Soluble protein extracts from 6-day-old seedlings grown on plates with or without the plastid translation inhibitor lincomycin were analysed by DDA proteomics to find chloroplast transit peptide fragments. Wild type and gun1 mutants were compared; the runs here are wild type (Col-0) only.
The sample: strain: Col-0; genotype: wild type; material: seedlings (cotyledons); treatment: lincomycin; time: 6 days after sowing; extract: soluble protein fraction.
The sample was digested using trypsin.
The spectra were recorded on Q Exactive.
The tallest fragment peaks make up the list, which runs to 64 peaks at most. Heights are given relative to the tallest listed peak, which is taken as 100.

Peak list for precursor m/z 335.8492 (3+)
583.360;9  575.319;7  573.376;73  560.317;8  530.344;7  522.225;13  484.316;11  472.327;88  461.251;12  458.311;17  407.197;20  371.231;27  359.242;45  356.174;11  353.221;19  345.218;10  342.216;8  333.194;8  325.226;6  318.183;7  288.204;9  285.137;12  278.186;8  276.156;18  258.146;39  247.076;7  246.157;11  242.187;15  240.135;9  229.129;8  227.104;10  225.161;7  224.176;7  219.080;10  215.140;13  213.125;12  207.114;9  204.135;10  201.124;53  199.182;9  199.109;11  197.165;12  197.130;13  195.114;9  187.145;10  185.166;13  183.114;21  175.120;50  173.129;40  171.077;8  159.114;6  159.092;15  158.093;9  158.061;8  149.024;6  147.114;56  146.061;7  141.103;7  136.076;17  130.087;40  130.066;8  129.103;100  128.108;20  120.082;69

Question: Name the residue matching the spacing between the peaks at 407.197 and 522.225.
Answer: The gap comes to 115.028. The residue that fits is aspartate (D), residue mass 115.027.

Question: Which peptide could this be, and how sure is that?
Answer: KLELDMEK
P(correct): 0.99

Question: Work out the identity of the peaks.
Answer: 129.103 (y1-18), 130.066 (y2-17(2+)), 130.087 (y1-17), 147.114 (y1), 224.176 (b2-18), 225.161 (b2-17), 242.187 (b2), 258.146 (y2-18), 276.156 (y2), 353.221 (b3-18), 371.231 (b3), 407.197 (y3), 484.316 (b4), 522.225 (y4)